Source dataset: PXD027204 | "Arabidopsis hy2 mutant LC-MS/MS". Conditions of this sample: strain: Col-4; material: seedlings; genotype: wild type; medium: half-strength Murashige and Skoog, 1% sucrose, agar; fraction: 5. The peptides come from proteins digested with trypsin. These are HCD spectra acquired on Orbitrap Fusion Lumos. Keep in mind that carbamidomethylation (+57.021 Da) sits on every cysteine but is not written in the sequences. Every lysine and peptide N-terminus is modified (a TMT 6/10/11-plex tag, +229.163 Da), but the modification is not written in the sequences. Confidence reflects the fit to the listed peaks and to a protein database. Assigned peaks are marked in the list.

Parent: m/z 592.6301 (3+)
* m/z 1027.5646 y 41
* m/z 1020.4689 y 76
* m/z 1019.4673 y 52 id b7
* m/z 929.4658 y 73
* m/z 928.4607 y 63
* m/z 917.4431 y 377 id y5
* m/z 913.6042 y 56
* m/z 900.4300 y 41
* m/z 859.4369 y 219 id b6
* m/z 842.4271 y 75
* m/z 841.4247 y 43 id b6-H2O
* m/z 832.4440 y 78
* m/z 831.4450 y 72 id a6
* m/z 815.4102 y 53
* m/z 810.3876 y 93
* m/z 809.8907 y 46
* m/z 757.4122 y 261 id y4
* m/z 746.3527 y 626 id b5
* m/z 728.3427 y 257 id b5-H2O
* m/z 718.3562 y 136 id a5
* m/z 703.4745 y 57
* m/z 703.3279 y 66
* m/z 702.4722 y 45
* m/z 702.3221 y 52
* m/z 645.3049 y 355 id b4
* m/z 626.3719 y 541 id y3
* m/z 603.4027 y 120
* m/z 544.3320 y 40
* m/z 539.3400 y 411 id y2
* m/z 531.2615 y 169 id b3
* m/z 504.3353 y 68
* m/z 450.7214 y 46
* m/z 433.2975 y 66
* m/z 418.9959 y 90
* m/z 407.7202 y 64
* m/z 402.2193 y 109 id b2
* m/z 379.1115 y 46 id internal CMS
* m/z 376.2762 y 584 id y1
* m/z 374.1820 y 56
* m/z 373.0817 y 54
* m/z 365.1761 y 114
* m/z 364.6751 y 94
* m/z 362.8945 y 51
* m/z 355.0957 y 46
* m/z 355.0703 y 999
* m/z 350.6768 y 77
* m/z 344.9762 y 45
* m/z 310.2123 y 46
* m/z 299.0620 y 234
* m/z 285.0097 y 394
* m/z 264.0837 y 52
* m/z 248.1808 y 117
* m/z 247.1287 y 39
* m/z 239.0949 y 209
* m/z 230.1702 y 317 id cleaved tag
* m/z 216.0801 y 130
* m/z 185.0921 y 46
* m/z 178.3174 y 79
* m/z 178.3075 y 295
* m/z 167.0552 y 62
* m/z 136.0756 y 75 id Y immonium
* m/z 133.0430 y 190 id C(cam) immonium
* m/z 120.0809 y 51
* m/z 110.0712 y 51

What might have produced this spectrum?
GDENTICMSYK, probability 99%